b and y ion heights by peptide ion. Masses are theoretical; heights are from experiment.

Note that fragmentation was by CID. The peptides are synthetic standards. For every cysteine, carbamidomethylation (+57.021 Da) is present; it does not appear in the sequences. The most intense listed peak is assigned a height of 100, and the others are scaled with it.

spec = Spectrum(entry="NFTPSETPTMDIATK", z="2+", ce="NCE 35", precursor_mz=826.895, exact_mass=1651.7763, mz_array=np.array([262.119, 319.198, 363.166, 432.282, 547.309, 645.816, 676.294, 678.349, 696.340, 769.874, 777.341, 876.450, 977.497, 1106.540, 1193.572, 1221.509, 1290.625, 1334.593, 1391.672, 1405.630, 1506.678]), intensity_array=np.array([10, 2, 12, 2, 3, 51, 3, 2, 47, 1, 5, 19, 16, 4, 3, 1, 100, 2, 11, 1, 1]), ann=["b2", "y3", "b3", "y4", "y5", "y12^2+", "b6", "y6", "y13^2+", "y14^2+", "b7", "y8", "y9", "y10", "y11", "b11", "y12", "b12", "y13", "b13", "b14"])

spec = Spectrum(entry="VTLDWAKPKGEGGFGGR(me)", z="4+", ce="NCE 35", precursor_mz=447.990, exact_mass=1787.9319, mz_array=np.array([201.123, 246.156, 303.178, 428.231, 429.234, 439.728, 454.242, 488.254, 492.585, 530.279, 552.301, 564.289, 587.820, 670.354]), intensity_array=np.array([6, 2, 4, 1, 4, 4, 3, 2, 5, 100, 2, 75, 1, 2]), ann=["b2", "y2", "y3", "b12^3+", "b4", "y9^2+", "y13^3+", "y10^2+", "y14^3+", "y15^3+", "y11^2+", "y6", "y12^2+", "b13^2+"])

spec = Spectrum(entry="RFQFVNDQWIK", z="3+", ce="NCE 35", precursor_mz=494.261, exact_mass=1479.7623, mz_array=np.array([147.113, 260.197, 290.156, 304.177, 339.690, 345.184, 396.711, 402.206, 432.235, 446.276, 451.740, 454.225, 518.254, 525.274, 574.335, 579.304, 589.304, 611.294, 667.836, 678.372, 689.362, 792.415, 803.405, 902.473]), intensity_array=np.array([6, 4, 10, 1, 84, 3, 11, 31, 18, 5, 7, 8, 3, 4, 6, 79, 1, 17, 76, 20, 16, 2, 100, 2]), ann=["y1", "y2", "b4^2+", "b2", "b5^2+", "y5^2+", "b6^2+", "y6^2+", "b3", "y3", "y7^2+", "b7^2+", "b8^2+", "y8^2+", "y4", "b4", "y9^2+", "b9^2+", "b10^2+", "b5", "y5", "b6", "y6", "y7"])

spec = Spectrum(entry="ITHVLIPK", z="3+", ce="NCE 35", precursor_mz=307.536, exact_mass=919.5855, mz_array=np.array([122.586, 147.113, 179.128, 215.139, 226.137, 235.670, 244.166, 282.679, 285.205, 339.221, 352.198, 353.734, 357.250, 387.747, 404.258, 451.266, 470.334, 564.350, 569.402]), intensity_array=np.array([5, 11, 5, 9, 30, 7, 100, 27, 23, 18, 27, 86, 48, 7, 11, 9, 18, 32, 5]), ann=["y2^2+", "y1", "y3^2+", "b2", "b4^2+", "y4^2+", "y2", "b5^2+", "y5^2+", "b6^2+", "b3", "y6^2+", "y3", "b7^2+", "y7^2+", "b4", "y4", "b5", "y5"])

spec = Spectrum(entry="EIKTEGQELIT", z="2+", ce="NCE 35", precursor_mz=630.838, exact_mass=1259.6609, mz_array=np.array([233.150, 243.134, 346.234, 371.229, 458.225, 472.277, 475.276, 509.774, 514.767, 566.316, 571.309, 601.319, 603.335, 658.341, 660.356, 786.399, 789.399, 890.447, 915.442, 1018.542, 1028.526, 1141.610]), intensity_array=np.array([7, 4, 2, 6, 5, 3, 10, 2, 44, 4, 100, 7, 6, 4, 5, 39, 2, 9, 9, 11, 47, 4]), ann=["y2", "b2", "y3", "b3", "b8^2+", "b4", "y4", "y9^2+", "b9^2+", "y10^2+", "b10^2+", "b5", "y5", "b6", "y6", "b7", "y7", "y8", "b8", "y9", "b9", "b10"])

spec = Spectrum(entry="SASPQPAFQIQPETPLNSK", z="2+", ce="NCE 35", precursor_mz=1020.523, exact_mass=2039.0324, mz_array=np.array([348.188, 461.272, 471.220, 507.267, 558.325, 568.273, 639.310, 659.372, 701.372, 736.891, 785.417, 786.378, 788.415, 849.446, 885.468, 897.973, 914.437, 941.489, 977.007, 1013.526, 1126.610, 1155.579, 1252.632, 1254.669, 1381.675, 1401.737, 1472.774, 1482.722, 1569.827, 1692.859, 1697.886, 1806.902]), intensity_array=np.array([2, 1, 5, 2, 27, 4, 5, 19, 2, 6, 26, 12, 4, 5, 100, 80, 9, 42, 41, 2, 12, 60, 2, 7, 10, 21, 4, 27, 59, 2, 3, 4]), ann=["y3", "y4", "b5", "y9^2+", "y5", "b6", "b7", "y6", "y12^2+", "y13^2+", "y14^2+", "b8", "y7", "y15^2+", "y8", "y16^2+", "b9", "y17^2+", "y18^2+", "y9", "y10", "b11", "b12", "y11", "b13", "y12", "y13", "b14", "y14", "b16", "y15", "b17"])

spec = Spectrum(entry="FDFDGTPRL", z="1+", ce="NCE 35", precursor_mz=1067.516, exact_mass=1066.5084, mz_array=np.array([385.256, 525.198, 543.325, 658.352, 805.420, 936.421]), intensity_array=np.array([3, 16, 68, 1, 100, 6]), ann=["y3", "b4", "y5", "y6", "y7", "b8"])